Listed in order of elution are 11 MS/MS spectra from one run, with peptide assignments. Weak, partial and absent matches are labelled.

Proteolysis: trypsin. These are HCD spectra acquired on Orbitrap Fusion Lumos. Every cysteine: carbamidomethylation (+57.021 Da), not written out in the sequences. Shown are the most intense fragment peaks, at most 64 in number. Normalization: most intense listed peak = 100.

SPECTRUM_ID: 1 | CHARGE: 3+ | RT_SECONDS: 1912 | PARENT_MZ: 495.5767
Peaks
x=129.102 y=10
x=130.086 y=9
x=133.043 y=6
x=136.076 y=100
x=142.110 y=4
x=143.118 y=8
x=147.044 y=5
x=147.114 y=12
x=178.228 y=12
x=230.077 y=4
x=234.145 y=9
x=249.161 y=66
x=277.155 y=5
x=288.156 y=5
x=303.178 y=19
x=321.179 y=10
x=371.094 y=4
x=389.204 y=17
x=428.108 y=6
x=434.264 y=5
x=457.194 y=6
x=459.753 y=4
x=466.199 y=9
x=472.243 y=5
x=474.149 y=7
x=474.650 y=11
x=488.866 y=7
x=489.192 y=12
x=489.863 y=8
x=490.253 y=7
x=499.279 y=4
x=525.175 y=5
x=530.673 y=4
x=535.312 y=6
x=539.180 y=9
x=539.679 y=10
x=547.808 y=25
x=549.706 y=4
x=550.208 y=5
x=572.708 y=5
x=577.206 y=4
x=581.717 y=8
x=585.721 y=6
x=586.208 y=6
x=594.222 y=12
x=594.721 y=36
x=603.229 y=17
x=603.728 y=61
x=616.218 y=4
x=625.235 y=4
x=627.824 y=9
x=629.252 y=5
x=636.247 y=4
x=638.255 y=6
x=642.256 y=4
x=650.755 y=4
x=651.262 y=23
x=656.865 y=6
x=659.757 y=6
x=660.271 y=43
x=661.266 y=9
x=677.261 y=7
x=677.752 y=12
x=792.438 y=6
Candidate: DNCPLVRNPDQR isolated at M+1 - weak, 55%
Peak assignments: 133.043 immonium C(cam), 230.077 b2, 303.178 y2, 499.279 y8++, 547.808 y9++, 627.824 y10++

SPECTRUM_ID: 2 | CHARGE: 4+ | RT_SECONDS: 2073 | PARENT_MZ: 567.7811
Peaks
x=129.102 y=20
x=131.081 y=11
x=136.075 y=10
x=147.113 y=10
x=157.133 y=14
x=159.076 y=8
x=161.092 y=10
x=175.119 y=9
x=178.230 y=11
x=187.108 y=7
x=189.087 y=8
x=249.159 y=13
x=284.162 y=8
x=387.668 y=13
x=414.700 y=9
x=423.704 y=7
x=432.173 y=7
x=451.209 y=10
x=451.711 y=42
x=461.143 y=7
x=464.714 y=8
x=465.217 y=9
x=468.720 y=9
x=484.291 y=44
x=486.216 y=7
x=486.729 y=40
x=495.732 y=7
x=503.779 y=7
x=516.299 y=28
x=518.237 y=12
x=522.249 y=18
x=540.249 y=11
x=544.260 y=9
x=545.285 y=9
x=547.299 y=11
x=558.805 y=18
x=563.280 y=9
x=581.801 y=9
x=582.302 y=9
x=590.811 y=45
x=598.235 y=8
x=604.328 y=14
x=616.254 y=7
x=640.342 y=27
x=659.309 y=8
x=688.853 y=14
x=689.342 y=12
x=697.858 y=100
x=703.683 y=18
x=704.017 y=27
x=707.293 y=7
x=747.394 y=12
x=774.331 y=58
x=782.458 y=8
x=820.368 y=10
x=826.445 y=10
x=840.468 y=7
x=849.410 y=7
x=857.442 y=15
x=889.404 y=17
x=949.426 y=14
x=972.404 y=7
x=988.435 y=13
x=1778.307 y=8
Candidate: GTDKEQDVDVSSHSHTINGLK isolated at M+1 - very strong, 99%
Formula: C93H151N29O37
Calculated monoisotopic mass: 2266.0826 Da
Share of listed intensity explained: 47%
Peak assignments: 129.102 y1-H2O, 131.081 a2, 147.113 y1, 159.076 b2, 187.108 internal VS, 387.668 b7++, 503.779 y9++, 544.260 b10++, 547.299 y10++, 563.280 precursor-NH3++++, 581.801 y11-H2O++, 582.302 y11-NH3++, 590.811 y11++, 640.342 y12++, 659.309 b6, 688.853 y13-H2O++, 689.342 y13-NH3++, 697.858 y13++, 703.683 y19+++, 704.017 y19+++ isotope, 747.394 y14++, 774.331 b7, 782.458 y7, 988.435 b9

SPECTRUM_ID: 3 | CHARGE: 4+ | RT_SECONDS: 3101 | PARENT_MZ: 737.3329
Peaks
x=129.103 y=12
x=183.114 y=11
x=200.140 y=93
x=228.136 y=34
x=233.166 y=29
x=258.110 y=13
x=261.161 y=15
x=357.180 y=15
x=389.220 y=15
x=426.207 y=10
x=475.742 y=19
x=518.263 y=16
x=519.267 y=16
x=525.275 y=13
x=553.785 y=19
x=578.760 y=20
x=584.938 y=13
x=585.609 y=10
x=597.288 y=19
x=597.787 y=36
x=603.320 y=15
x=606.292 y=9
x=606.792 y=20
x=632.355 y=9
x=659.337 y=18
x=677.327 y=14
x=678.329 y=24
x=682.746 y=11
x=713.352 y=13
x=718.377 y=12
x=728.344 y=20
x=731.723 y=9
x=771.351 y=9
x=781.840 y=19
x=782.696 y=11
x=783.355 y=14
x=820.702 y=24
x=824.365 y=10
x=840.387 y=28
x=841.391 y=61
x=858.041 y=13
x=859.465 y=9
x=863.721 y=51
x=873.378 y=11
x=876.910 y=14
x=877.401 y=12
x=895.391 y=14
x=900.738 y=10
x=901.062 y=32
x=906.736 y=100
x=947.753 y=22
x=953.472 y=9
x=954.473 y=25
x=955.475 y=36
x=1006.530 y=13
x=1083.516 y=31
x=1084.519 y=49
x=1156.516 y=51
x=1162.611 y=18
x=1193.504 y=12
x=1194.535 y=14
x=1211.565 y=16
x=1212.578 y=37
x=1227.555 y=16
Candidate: NLEENYCRNPNGEKAPWCYTTNSK isolated at M+1 - very strong, 98%
Formula: C124H185N37O43S2
Calculated monoisotopic mass: 2944.2868 Da
Share of listed intensity explained: 40%
Peak assignments: 129.103 y1-H2O, 200.140 a2, 228.136 b2, 357.180 b3, 578.760 y9++, 584.938 y15+++, 678.329 y11++, 713.352 y6, 728.344 y18+++, 771.351 y13++, 782.696 y19+++, 820.702 y20+++, 863.721 y21+++, 873.378 y7, 876.910 y15++, 895.391 b15++, 906.736 y22+++, 1156.516 y9, 1193.504 b9, 1227.555 y10

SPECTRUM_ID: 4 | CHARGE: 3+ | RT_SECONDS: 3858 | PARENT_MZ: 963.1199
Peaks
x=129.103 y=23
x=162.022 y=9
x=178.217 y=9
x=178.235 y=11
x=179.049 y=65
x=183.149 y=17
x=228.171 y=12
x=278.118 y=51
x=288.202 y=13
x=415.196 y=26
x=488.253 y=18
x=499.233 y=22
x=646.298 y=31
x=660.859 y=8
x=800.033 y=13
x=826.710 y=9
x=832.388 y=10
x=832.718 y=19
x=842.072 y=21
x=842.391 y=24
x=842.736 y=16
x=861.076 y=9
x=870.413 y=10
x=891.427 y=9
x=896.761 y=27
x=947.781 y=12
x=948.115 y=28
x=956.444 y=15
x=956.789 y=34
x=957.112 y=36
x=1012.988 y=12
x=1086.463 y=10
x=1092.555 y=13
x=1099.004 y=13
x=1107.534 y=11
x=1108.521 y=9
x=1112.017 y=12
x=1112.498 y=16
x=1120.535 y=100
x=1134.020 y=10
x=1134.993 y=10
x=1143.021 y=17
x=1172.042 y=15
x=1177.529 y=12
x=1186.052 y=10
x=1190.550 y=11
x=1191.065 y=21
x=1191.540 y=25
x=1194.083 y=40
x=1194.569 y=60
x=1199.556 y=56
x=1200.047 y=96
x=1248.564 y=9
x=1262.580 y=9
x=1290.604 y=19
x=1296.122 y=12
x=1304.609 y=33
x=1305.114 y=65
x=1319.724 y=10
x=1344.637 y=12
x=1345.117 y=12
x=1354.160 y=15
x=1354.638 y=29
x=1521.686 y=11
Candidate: TPYHFPTMEFTENNDRTVCKEIR isolated at M+2 - weak, 60%
Peak assignments: 288.202 y2, 499.233 b4, 646.298 b5, 891.427 y14++, 956.444 precursor-H2O+++, 956.789 precursor-NH3+++, 1086.463 b9-H2O, 1112.017 y18-NH3++, 1120.535 y18++, 1194.083 y19++, 1262.580 y20++

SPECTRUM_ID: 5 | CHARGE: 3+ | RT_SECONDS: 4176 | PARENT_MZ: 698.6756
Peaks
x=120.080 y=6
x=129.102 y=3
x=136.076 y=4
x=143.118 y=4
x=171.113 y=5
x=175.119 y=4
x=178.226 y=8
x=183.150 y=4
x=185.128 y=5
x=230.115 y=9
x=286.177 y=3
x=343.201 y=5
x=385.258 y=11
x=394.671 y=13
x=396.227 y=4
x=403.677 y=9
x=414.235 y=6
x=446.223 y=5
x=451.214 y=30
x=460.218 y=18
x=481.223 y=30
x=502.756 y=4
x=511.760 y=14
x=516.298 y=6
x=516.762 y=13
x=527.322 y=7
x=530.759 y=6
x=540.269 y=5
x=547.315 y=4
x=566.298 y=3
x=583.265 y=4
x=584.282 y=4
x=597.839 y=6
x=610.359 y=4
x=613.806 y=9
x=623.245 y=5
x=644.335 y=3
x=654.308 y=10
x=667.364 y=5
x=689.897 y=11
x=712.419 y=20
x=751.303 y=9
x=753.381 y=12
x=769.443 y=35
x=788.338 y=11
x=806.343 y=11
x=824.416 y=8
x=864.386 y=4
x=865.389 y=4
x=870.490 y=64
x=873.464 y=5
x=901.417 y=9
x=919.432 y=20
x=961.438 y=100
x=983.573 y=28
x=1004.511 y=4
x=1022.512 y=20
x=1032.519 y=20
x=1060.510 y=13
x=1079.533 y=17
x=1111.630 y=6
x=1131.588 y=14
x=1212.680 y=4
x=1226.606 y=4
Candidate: HSHDELSILVPLQQCCR isolated at M+2 - very strong, 99%
Formula: C87H142N28O28S2
Calculated monoisotopic mass: 2090.9990 Da
Share of listed intensity explained: 46%
Peak assignments: 175.119 y1, 394.671 b7-H2O++, 403.677 b7++, 451.214 b8-H2O++, 460.218 b8++, 481.223 y7++, 516.762 b9++, 530.759 y8++, 566.298 b10++, 623.245 y4, 751.303 y5, 788.338 b7-H2O, 806.343 b7, 864.386 y6, 865.389 y6 isotope, 901.417 b8-H2O, 919.432 b8, 961.438 y7, 1032.519 b9, 1060.510 y8, 1131.588 b10

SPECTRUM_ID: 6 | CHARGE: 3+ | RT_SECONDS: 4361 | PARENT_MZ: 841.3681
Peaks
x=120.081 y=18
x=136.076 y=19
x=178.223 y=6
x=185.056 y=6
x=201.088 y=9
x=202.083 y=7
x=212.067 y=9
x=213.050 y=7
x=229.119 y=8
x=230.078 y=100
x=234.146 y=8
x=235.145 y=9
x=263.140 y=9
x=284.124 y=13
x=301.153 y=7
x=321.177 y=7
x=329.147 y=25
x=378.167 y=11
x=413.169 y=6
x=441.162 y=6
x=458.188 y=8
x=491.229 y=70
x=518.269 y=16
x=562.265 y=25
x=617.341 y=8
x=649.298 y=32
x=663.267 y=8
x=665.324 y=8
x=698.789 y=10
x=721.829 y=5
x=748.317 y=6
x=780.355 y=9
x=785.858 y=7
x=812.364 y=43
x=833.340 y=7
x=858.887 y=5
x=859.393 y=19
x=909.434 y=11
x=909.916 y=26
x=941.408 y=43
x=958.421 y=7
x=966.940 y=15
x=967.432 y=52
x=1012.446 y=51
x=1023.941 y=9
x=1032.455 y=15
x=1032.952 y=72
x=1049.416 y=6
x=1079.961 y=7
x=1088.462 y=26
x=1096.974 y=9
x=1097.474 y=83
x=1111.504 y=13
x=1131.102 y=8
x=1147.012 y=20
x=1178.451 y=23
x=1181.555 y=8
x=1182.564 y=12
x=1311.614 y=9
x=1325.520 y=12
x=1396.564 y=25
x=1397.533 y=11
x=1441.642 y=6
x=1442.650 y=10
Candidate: DNVEMDTFQMECLKDGTWSSK isolated at M+1 - moderate, 80% or DNVEMDTFQ(+0.98)MECLKDGTWSSK - very weak, 15%
Deamidation and a 13C precursor both add about 1 Da.
Peak assignments under the best match: 120.081 immonium F, 202.083 a2, 212.067 b2-H2O, 213.050 b2-NH3, 230.078 b2, 234.146 y2, 301.153 a3, 321.177 y3, 329.147 b3, 441.162 b4-NH3, 458.188 b4, 665.324 y6, 780.355 y7, 858.887 y14++, 859.393 y14++ isotope, 958.421 y16-NH3++, 966.940 y16++, 1023.941 y17-NH3++, 1032.455 y17++, 1032.952 y17++ isotope, 1088.462 y18-NH3++, 1096.974 y18++, 1097.474 y18++ isotope, 1181.555 y10, 1182.564 y10 isotope, 1441.642 y12, 1442.650 y12 isotope

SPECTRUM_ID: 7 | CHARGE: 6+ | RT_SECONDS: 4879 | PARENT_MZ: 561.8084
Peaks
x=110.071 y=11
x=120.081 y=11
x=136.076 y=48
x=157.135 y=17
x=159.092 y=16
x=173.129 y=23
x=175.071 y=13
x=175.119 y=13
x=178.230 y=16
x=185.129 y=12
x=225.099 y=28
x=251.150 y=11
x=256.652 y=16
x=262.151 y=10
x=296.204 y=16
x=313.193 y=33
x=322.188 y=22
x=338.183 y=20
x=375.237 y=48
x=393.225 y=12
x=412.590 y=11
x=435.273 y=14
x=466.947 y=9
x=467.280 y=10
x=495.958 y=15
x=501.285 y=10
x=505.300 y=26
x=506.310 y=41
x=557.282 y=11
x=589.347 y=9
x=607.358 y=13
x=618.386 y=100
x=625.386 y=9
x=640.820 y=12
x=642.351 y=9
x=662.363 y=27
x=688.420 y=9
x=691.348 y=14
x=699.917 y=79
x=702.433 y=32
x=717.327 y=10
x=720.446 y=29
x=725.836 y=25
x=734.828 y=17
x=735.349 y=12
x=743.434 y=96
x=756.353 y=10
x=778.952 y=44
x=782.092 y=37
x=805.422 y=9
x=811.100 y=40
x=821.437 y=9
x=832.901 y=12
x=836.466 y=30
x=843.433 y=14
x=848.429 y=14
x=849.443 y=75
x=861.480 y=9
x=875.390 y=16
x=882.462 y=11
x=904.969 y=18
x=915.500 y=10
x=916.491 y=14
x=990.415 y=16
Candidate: IAIHALTVDSGTRAEGTDASYILIRDIHSLR isolated at M+1 - very strong, 98%
Formula: C146H242N44O47
Calculated monoisotopic mass: 3363.7899 Da
Share of listed intensity explained: 72%
Peak assignments: 110.071 immonium H, 136.076 immonium Y, 157.135 a2, 175.119 y1, 185.129 b2, 225.099 internal HS, 251.150 internal IH, 256.652 y4++, 313.193 y5++, 322.188 internal AIH, 338.183 internal IHS, 375.237 y3, 393.225 internal AIHA, 412.590 y10+++, 435.273 b4, 466.947 y11+++, 467.280 y11+++ isotope, 495.958 y12+++, 505.300 y8++, 506.310 b5, 618.386 y10++, 625.386 y5, 699.917 y11++, 702.433 b7-H2O, 720.446 b7, 743.434 y12++, 778.952 y13++, 782.092 y21+++, 811.100 y22+++, 836.466 y14++, 849.443 y23+++, 882.462 y24+++, 904.969 b18++, 915.500 y16++

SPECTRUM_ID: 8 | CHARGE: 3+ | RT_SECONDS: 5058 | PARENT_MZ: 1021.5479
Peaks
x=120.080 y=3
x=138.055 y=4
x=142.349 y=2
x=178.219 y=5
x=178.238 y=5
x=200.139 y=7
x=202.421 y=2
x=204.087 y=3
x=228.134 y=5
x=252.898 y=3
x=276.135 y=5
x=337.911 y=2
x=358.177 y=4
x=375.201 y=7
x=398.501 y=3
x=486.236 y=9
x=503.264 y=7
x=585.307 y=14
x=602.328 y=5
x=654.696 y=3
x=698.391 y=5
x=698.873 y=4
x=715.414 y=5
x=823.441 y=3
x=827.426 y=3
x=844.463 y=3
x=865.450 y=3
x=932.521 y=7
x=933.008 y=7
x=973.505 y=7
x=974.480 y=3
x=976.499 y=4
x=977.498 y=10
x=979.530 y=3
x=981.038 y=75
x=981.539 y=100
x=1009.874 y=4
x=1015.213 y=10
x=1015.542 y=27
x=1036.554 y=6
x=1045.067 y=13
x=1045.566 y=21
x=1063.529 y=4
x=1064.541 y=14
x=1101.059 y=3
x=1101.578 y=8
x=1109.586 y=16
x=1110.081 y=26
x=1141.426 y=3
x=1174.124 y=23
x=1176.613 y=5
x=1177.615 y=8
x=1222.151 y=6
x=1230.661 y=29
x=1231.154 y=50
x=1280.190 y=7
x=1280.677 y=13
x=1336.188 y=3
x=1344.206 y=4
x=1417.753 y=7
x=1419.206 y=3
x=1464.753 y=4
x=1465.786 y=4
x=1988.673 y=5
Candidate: QVFQVLEEQPPGTLVGTIQTRPGFTYR isolated at M+1 - strong, 90%
Formula: C139H217N37O41
Calculated monoisotopic mass: 3060.6033 Da
Share of listed intensity explained: 80%
Peak assignments: 120.080 immonium F, 200.139 a2, 228.134 b2, 276.135 internal FQ, 358.177 b3-NH3, 375.201 b3, 486.236 b4-NH3, 503.264 b4, 585.307 b5-NH3, 602.328 b5, 698.391 b6-NH3, 698.873 y12++, 715.414 b6, 827.426 b7-NH3, 844.463 b7, 932.521 y17++, 973.505 b8, 979.530 y8-H2O, 981.038 y18++, 981.539 y18++ isotope, 1015.213 precursor-H2O+++, 1015.542 precursor-NH3+++, 1036.554 y19-NH3++, 1045.067 y19++, 1045.566 y19++ isotope, 1101.059 y20-NH3++, 1101.578 b9, 1109.586 y20++, 1110.081 y20++ isotope, 1174.124 y21++, 1222.151 y22-NH3++, 1230.661 y22++, 1231.154 y22++ isotope, 1280.190 y23++, 1344.206 y24++, 1417.753 y25++

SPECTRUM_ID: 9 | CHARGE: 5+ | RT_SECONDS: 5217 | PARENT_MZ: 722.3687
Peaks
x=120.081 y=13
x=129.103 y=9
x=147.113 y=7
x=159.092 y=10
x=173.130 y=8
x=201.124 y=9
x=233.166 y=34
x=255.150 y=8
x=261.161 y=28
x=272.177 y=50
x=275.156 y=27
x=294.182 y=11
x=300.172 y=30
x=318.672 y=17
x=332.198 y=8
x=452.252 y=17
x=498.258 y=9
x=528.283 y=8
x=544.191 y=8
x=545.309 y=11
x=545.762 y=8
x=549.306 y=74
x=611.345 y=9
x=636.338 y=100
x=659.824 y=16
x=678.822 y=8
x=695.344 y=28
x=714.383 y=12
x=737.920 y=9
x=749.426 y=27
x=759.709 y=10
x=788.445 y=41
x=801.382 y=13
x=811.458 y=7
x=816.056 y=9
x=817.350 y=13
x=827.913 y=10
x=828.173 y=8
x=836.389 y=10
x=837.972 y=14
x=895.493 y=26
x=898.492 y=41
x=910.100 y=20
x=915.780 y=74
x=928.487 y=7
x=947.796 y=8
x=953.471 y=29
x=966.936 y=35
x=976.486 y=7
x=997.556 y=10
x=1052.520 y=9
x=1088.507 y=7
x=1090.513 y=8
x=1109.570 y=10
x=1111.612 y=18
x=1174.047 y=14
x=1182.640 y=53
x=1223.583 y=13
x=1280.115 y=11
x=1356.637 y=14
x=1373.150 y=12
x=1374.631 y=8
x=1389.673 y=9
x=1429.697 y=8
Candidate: WIVTAAHCLHEAPDSEDVTLRDLDLLSPSAFK isolated at M+1 - very strong, 99%
Formula: C160H248N42O51S
Calculated monoisotopic mass: 3605.7824 Da
Share of listed intensity explained: 62%
Peak assignments: 120.081 immonium F, 129.103 y1-H2O, 147.113 y1, 159.092 immonium W, 173.130 internal VT-CO, 201.124 internal VT, 272.177 a2, 275.156 y5++, 294.182 y2, 300.172 b2, 318.672 y6++, 452.252 y4, 544.191 internal PDSED, 549.306 y5, 636.338 y6, 659.824 b11++, 695.344 b12++, 737.920 y13++, 749.426 y7, 788.445 y14++, 801.382 b14++, 837.972 y15++, 895.493 y16++, 915.780 b24+++, 953.471 b25+++, 966.936 b17++, 1109.570 y20++, 1373.150 b24++, 1389.673 b12, 1429.697 b25++

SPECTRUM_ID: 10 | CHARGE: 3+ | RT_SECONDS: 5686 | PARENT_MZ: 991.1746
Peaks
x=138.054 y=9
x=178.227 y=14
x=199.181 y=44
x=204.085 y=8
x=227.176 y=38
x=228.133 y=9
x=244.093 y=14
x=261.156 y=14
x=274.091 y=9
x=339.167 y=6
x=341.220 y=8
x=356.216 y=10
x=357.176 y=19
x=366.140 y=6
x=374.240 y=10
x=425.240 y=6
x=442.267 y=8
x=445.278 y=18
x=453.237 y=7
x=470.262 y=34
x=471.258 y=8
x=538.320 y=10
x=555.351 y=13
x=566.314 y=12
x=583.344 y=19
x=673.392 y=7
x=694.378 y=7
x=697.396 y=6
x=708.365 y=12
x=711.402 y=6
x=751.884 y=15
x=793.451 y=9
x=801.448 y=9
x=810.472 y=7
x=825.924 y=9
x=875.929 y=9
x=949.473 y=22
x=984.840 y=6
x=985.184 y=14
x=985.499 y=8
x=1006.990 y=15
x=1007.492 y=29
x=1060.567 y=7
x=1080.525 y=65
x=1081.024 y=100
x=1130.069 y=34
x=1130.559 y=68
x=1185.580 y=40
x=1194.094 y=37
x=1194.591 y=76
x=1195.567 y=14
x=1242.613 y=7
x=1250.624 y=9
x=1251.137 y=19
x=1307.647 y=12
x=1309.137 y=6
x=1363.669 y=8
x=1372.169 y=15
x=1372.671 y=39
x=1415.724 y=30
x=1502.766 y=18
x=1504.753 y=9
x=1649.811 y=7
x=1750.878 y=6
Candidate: ILENIQVFDFTFSPEEMKQLDALNK isolated at M+2 - very strong, 99%
Formula: C135H209N31O42S
Calculated monoisotopic mass: 2968.4892 Da
Share of listed intensity explained: 80%
Peak assignments: 199.181 a2, 227.176 b2, 228.133 internal NI, 244.093 internal EN, 261.156 y2, 339.167 internal LEN-H2O, 341.220 internal IQV, 356.216 b3, 357.176 internal LEN, 374.240 y3, 442.267 a4, 445.278 y4, 453.237 b4-NH3, 470.262 b4, 555.351 a5, 566.314 b5-NH3, 583.344 b5, 673.392 y6, 694.378 b6-NH3, 708.365 y12++, 711.402 b6, 751.884 y13++, 793.451 b7-NH3, 801.448 y7, 810.472 b7, 875.929 y15++, 949.473 y16++, 984.840 precursor-NH3+++, 1006.990 y17++, 1007.492 y17++ isotope, 1060.567 y9, 1080.525 y18++, 1081.024 y18++ isotope, 1130.069 y19++, 1185.580 y20-NH3++, 1194.094 y20++, 1194.591 y20++ isotope, 1250.624 y21++, 1307.647 y22++, 1363.669 y23-NH3++, 1372.169 y23++, 1372.671 y23++ isotope, 1415.724 y12, 1502.766 y13, 1649.811 y14, 1750.878 y15

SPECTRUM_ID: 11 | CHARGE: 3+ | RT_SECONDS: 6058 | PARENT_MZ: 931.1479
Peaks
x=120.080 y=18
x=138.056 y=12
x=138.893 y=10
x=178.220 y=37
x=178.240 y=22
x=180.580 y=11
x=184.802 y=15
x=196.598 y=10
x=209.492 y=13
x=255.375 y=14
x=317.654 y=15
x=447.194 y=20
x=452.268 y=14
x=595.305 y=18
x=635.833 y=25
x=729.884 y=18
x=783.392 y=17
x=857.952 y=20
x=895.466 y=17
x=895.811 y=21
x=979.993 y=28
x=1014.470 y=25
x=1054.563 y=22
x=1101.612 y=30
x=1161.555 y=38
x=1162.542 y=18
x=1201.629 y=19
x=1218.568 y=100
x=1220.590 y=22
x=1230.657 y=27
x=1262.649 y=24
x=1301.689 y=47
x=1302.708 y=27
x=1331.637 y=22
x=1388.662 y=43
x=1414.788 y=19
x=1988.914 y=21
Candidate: QNIRDNISLFSLGIGFDVDYDFLK isolated at M+2 - strong, 90%
Formula: C128H193N31O39
Calculated monoisotopic mass: 2788.4072 Da
Share of listed intensity explained: 38%
Peak assignments: 120.080 immonium F, 635.833 b11-H2O++, 729.884 b13++, 1014.470 y8, 1054.563 b9, 1161.555 y9, 1201.629 b10, 1218.568 y10, 1331.637 y11, 1388.662 y12